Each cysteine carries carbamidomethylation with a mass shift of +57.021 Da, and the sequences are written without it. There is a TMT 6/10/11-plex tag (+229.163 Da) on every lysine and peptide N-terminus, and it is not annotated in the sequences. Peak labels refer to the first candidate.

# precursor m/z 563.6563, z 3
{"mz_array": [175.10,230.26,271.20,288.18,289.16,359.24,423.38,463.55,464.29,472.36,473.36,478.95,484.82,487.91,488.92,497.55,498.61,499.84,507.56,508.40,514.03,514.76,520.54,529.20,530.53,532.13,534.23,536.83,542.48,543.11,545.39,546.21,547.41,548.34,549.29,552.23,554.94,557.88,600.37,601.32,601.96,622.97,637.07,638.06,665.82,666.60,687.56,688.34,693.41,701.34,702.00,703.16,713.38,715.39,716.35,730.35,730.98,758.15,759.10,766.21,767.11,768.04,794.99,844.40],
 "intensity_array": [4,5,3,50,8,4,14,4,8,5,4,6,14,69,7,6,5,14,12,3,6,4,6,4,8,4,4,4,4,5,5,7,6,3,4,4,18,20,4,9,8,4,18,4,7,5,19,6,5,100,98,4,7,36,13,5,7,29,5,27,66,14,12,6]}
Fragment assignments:
- y1 +R, 175.10
- y2 +L, 288.18
- y5^2 +KAE, 423.38
- y6^2 +E, 487.91
- y7^2 +D, 545.39
- y9^2 +LQ, 665.82
- b1 +E, 359.24
- b2 +L, 472.36
- b3 +Q, 600.37
- b4 +D, 715.39
- b5 +E, 844.40
- b6^2 +K, 601.32
- b7^2 +A, 637.07
- b8^2 +E, 701.34
- b9^2 +L, 758.15
- precursor-H2O^3, 557.88
- b4 isotope, 716.35
Hits: {"ELQDEKAELR": "99%"}
Elemental formula: C67[13C]8H127N17[15N]2O24
Calculated mass: 1687.9510 Da
Precursor mass error: -2.3 ppm
Explained intensity: 44%
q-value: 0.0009
From protein: RUN and FYVE domain-containing protein 1 (Rufy1, F1LR42)
Protein's organism: Rattus norvegicus

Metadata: organism=Rattus norvegicus. Conditions of this sample: strain: Han Wistar (RjHan:WI); time: 12 weeks on diet; diet: CDAA and CSAA animals mixed in one TMT plex. Proteins were subjected to digestion with trypsin. Acquisition: CID on Orbitrap Fusion Lumos. The fragment scans are low resolution (about ±0.5 m/z).